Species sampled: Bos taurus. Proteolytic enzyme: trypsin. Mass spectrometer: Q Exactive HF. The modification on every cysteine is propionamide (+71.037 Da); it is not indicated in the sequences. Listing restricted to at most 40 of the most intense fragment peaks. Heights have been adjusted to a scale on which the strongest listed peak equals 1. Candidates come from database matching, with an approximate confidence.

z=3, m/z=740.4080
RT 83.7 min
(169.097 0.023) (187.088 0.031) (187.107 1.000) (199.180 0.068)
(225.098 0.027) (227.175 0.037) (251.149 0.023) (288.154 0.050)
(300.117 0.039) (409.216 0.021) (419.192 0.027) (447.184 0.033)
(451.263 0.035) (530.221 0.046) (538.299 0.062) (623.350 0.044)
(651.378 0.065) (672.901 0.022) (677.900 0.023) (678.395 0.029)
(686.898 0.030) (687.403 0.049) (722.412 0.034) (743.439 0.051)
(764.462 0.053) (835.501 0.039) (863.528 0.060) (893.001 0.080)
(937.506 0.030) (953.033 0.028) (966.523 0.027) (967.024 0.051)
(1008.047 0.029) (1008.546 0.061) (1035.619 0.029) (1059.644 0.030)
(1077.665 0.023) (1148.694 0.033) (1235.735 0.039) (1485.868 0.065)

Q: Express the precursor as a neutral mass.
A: 2218.202 Da, where the mass equals 3 times (m/z − 1.00728).

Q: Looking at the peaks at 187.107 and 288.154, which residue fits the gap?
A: The gap amounts to 101.047; the matching residue is threonine (T) at residue mass 101.048.

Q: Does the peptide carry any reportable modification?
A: Nope.

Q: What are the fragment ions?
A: y2 +PA 187.107, y3 +T 288.154, b2 +LL 227.175, b4 +SH 451.263, b5 +S 538.299, b6 +L 651.378, b7 +L 764.462, b8 +V 863.528, b10 +TL 1077.665, b11 +A 1148.694, b12 +S 1235.735, b13++ +H 686.898, b14 +L 1485.868, b14++ 743.439, b17++ +PSD 893.001, b18++ +F 966.523, y2-H2O 169.097, b10-H2O 1059.644, b13-H2O++ 677.900, b19-H2O++ 1008.047, a2 199.180, int(SH) 225.098, int(HL) 251.149, int(PSD) 300.117, int(LASH) 409.216, int(PSDF) 447.184, b13++ isotope 687.403, b18++ isotope 967.024, b19-H2O++ isotope 1008.546

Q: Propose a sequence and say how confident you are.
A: LLSHSLLVTLASHLPSDFTPA [99%]